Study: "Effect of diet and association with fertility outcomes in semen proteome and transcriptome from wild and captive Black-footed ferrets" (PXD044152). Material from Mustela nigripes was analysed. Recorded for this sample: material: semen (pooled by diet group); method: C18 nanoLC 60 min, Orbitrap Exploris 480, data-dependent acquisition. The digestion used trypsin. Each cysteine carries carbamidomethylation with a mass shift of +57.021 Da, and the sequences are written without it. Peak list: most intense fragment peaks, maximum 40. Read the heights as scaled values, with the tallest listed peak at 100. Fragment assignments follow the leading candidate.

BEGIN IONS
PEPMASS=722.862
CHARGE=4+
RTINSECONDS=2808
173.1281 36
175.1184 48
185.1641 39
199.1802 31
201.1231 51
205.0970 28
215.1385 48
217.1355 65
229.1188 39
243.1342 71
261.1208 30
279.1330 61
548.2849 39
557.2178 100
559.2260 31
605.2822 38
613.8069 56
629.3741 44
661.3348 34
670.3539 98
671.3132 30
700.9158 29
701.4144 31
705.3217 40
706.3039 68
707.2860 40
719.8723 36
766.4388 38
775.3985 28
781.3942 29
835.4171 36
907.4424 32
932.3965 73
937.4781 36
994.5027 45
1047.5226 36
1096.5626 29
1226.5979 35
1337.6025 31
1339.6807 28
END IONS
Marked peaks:
y1 175.12
y6 629.37
y7 766.44
y9 994.50
y10(2+) 548.28
y11 1226.60
y11(2+) 613.81
y12 1339.68
y12(2+) 670.35
y13(2+) 719.87
b2 243.13
b11 1337.60
y11-NH3(2+) 605.28
y12-H2O(2+) 661.33
a2 215.14
internal PSEQD 557.22
Leading candidate: ELYPSEQDLFDIVLMTNNHAQVGVR
Confidence: very likely, 90%
Other candidates: none
Molecular formula: C127H198N34O41S
Calculated mass: 2887.4174 Da
Backbone bonds with an ion: 10 of 24
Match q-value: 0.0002
Protein match: 5'-nucleotidase, cytosolic IB (NT5C1B, M3YQF0)
Measured neutral mass: 2887.419 Da
Residues the ladder does not order: E1-L2, Y3-D11, A20-V24